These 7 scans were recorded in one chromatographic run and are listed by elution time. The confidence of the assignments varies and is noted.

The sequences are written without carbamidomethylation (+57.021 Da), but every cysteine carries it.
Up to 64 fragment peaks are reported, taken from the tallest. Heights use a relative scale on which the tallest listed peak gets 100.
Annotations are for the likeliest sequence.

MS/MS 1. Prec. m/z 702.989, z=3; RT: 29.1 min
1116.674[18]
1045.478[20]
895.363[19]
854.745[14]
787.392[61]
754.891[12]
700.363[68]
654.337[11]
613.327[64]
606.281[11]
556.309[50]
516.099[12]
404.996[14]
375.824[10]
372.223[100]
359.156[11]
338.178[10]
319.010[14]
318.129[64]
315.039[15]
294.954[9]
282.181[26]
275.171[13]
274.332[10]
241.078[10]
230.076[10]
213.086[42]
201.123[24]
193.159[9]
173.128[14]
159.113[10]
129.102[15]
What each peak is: y1-18 = 129.10 | a2 = 173.13 | b2 = 201.12 | internal ND = 230.08 | y3 = 275.17 | b3-18 = 282.18 | internal TQE = 359.16 | y4 = 372.22 | y6 = 556.31 | y7 = 613.33 | y8 = 700.36 | y9 = 787.39 | y12 = 1045.48
Peptide call: LSVSSNDTQESGNSSGPSPGAK selected as M+1 (fairly confident)
PTMs: none
Formula: C83H136N26O38
Intensity explained: 60%
Bond coverage: 8 of 21
Neutral mass: 2105.945 Da (M+1 peak)

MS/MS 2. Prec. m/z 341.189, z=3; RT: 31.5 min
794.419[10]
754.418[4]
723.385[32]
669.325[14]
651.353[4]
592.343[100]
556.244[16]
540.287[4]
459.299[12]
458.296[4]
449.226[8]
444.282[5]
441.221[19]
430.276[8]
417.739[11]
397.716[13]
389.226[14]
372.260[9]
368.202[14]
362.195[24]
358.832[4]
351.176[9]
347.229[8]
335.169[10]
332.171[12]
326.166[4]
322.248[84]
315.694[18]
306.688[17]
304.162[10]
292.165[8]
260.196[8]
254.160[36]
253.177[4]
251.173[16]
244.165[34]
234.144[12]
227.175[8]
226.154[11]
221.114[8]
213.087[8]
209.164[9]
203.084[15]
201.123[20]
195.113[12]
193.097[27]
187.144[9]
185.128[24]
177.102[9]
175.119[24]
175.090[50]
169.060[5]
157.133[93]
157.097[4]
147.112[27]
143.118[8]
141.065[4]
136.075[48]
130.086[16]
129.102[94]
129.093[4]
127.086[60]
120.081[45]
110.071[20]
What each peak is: y1-18 = 129.10 | y1-17 = 130.09 | Imm-Y = 136.08 | y1 = 147.11 | y2-18 = 226.15 | y2 = 244.17 | y6(2+) = 362.20 | y3 = 372.26 | y7(2+) = 397.72 | y5 = 592.34 | y6 = 723.39 | y7 = 794.42
Peptide call: [Carbamyl]-ALAMGYKPK (fairly confident)
PTMs: carbamylation on the N-terminus
Formula: C46H76N12O12S
Intensity explained: 33%
Bond coverage: 6 of 8
Neutral mass: 1020.545 Da

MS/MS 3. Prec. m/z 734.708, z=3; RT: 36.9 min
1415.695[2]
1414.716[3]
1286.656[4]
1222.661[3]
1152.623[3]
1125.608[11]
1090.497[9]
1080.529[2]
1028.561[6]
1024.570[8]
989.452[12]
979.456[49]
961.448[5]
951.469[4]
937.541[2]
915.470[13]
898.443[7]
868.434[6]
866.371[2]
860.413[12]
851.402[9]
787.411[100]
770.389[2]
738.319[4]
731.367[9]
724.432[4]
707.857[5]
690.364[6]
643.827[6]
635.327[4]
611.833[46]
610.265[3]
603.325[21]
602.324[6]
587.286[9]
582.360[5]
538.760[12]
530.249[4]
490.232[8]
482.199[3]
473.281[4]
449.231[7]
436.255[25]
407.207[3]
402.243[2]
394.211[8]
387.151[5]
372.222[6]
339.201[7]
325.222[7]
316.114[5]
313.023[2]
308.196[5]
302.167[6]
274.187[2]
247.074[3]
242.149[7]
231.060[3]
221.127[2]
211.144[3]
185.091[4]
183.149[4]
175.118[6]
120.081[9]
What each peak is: y1 = 175.12 | internal PL-28 = 183.15 | internal PS = 185.09 | internal PL = 211.14 | b2 = 242.15 | y5(2+) = 302.17 | internal PPL = 308.20 | internal PLQ = 339.20 | y7(2+) = 394.21 | y3 = 407.21 | internal QPPL = 436.26 | y8-18(2+) = 449.23 | internal QHSE = 482.20 | b8(2+) = 490.23 | b9-17(2+) = 530.25 | b9(2+) = 538.76 | b10(2+) = 587.29 | y5 = 603.33 | y11(2+) = 611.83 | b5 = 635.33 | b11(2+) = 643.83 | y6 = 690.36 | b12(2+) = 707.86 | y7-17 = 770.39 | y7 = 787.41 | b7 = 851.40 | y8-17 = 898.44 | y8 = 915.47 | a8 = 951.47 | b8-18 = 961.45 | b8 = 979.46 | y9 = 1028.56 | y10 = 1125.61 | y11 = 1222.66 | b11 = 1286.66 | b12 = 1414.72
Peptide call: LQQQHSEQPPLQPSPVMTR selected as M+1 (fairly confident)
PTMs: none
Formula: C94H153N29O30S
Intensity explained: 75%
Bond coverage: 12 of 18
Neutral mass: 2201.102 Da (M+1 peak)

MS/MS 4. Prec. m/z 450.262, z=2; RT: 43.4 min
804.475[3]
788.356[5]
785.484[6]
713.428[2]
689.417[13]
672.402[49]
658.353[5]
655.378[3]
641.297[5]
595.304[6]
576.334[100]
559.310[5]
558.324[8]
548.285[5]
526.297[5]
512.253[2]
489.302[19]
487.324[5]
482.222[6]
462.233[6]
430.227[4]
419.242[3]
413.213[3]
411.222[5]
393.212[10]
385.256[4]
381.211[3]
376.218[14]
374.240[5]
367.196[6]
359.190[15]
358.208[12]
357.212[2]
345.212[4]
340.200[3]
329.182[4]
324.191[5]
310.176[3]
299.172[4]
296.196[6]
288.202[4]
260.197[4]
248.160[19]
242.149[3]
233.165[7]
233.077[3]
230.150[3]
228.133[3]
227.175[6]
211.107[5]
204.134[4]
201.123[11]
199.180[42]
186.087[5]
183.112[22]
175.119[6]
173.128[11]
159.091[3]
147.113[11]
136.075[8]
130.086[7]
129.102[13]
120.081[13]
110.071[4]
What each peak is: y1-18 = 129.10 | y1-17 = 130.09 | y1 = 147.11 | internal IS-28 = 173.13 | a2 = 183.11 | internal IS = 201.12 | b2 = 211.11 | y2-18 = 230.15 | internal LQ = 242.15 | y2 = 248.16 | a3 = 296.20 | b3 = 324.19 | internal SLQ = 329.18 | y6(2+) = 345.21 | y3-18 = 358.21 | y3-17 = 359.19 | y3 = 376.22 | b4-18 = 393.21 | b4 = 411.22 | internal SLQT = 430.23 | y4 = 489.30 | y5-18 = 558.32 | y5-17 = 559.31 | y5 = 576.33 | y6 = 689.42
Peptide call: [Gln->pyro-Glu]-QVISLQTK (confident)
PTMs: cyclisation to pyroglutamate on the N-terminus
Formula: C40H70N10O13
Intensity explained: 56%
Bond coverage: 6 of 7
Neutral mass: 898.509 Da

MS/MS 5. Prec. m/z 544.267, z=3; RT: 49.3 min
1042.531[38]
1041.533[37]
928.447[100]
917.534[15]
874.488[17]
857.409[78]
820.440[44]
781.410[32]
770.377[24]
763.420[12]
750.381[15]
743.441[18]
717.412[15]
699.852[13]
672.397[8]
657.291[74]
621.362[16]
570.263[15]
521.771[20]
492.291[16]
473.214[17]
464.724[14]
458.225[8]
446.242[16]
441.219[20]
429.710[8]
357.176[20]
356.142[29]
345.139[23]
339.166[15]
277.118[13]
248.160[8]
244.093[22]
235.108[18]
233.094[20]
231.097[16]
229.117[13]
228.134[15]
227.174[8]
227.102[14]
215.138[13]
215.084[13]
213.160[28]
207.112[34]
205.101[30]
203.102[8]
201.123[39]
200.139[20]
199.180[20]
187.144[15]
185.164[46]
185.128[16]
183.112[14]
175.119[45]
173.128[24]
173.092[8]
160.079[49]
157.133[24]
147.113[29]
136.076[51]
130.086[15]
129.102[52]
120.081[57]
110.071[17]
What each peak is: Imm-H = 110.07 | y1 = 175.12 | a2 = 205.10 | b2-18 = 215.08 | b2 = 233.09 | y4-17(2+) = 277.12 | internal ENL-18 = 339.17 | internal TEN = 345.14 | internal ENL = 357.18 | y3 = 441.22 | internal TENL = 458.23 | y8(2+) = 464.72 | y4 = 570.26 | y5 = 657.29 | y6 = 770.38 | y7 = 857.41 | y8 = 928.45 | y9 = 1041.53 | y9+i = 1042.53
Peptide call: MTENLLASLSEHER selected as M+1 (fairly confident)
PTMs: none
Formula: C67H112N20O25S
Intensity explained: 38%
Bond coverage: 9 of 13
Neutral mass: 1629.779 Da (M+1 peak)

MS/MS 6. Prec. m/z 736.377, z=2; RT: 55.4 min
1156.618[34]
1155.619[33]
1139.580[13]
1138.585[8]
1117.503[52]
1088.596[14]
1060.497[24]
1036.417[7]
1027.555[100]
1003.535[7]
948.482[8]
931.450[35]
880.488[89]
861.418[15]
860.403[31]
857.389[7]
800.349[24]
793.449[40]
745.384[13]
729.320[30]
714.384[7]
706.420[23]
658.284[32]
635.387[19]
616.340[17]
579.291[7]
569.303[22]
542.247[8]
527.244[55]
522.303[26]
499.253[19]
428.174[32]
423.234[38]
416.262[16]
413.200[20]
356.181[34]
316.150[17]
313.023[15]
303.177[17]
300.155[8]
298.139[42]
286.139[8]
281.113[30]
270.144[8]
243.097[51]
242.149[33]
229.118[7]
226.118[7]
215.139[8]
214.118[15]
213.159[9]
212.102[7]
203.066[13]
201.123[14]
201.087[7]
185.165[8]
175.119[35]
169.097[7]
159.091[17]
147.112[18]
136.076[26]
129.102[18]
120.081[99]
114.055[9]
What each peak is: Imm-F = 120.08 | y1 = 175.12 | internal LV-28 = 185.17 | internal SI = 201.12 | b2 = 203.07 | internal LV = 213.16 | internal IQ = 242.15 | b3-18 = 298.14 | b3 = 316.15 | y3 = 423.23 | y4 = 522.30 | y10-18(2+) = 569.30 | y5 = 635.39 | y6 = 706.42 | y7 = 793.45 | y8 = 880.49 | b9-18 = 931.45 | y9 = 1027.56 | y10-17 = 1138.59 | y10-17+i = 1139.58 | y10 = 1155.62 | y10+i = 1156.62
Peptide call: DSIQFSSALVFTR selected as M+1 (leaning); alternatively DSIQ[Deamidated]FSSALVFTR (doubtful)
The 1 Da shift has two readings: isotope or deamidation.
Neutral mass: 1470.739 Da (M+1 peak)

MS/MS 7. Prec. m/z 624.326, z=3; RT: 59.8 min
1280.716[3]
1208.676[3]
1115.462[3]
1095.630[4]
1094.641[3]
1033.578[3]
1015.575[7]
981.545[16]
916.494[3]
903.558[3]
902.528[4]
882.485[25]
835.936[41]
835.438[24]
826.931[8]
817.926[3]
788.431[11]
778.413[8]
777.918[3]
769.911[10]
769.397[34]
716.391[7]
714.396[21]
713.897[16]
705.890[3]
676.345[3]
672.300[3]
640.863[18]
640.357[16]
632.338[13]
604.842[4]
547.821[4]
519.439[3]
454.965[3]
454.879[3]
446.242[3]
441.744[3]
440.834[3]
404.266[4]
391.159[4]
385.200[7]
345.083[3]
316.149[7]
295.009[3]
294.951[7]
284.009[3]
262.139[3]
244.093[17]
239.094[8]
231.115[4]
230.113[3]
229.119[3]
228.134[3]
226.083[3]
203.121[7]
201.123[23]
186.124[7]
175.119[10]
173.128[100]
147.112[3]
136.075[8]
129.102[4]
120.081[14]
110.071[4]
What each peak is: Imm-H = 110.07 | Imm-F = 120.08 | a2 = 173.13 | y1 = 175.12 | b2 = 201.12 | internal NL = 228.13 | internal ID = 229.12 | internal QT = 230.11 | b3 = 316.15 | y6(2+) = 385.20 | y7(2+) = 441.74 | internal FANL = 446.24 | y9(2+) = 547.82 | y10(2+) = 604.84 | y5 = 632.34 | y11(2+) = 640.36 | y11(2+)+i = 640.86 | y12(2+) = 713.90 | y12(2+)+i = 714.40 | y6 = 769.40 | y13-17(2+) = 769.91 | y13(2+) = 778.41 | y14-18(2+) = 826.93 | y14(2+) = 835.94 | y7 = 882.49 | y8 = 981.55 | y9 = 1094.64 | y10 = 1208.68
Peptide call: SIDQ[Deamidated]FANLVLHQTVER (fairly confident)
PTMs: deamidation on Q4
Formula: C82H131N23O27
Intensity explained: 70%
Bond coverage: 11 of 15
Neutral mass: 1869.956 Da

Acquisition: The material is from Homo sapiens. Protease: trypsin. The experiment used HCD for fragmentation.